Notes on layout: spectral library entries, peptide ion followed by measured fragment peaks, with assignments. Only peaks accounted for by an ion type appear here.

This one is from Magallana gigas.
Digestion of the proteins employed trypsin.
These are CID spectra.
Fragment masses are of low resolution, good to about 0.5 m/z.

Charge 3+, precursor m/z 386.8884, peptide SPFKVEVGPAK
185.1:9 b2
236.3:2 y5^2
315.3:5 y3
344.8:4 b6^2
350.5:2 y7^2
358.0:91 y10^3
372.1:23 y4
471.3:11 y5 or b9^2
479.2:10 y9-H2O^2 or y9-NH3^2
488.0:100 y9^2
536.5:23 y10^2
688.5:3 b6
699.5:4 y7
Match probability: 99%

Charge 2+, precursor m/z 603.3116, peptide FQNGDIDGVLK
242.2:3 y2-H2O
259.2:7 b2-NH3
260.3:4 y2
276.1:26 b2
390.3:3 b3
416.4:7 y4
531.4:9 y5
545.3:3 b5-NH3
562.3:5 b5
594.2:25 parent-H2O^2
644.4:10 y6
759.5:5 y7
790.3:5 b7
816.5:18 y8
817.6:3 y8 M+1
913.5:5 y9-NH3
929.4:3 b9-NH3
930.5:100 y9
931.5:18 y9 M+1
Match probability: 99%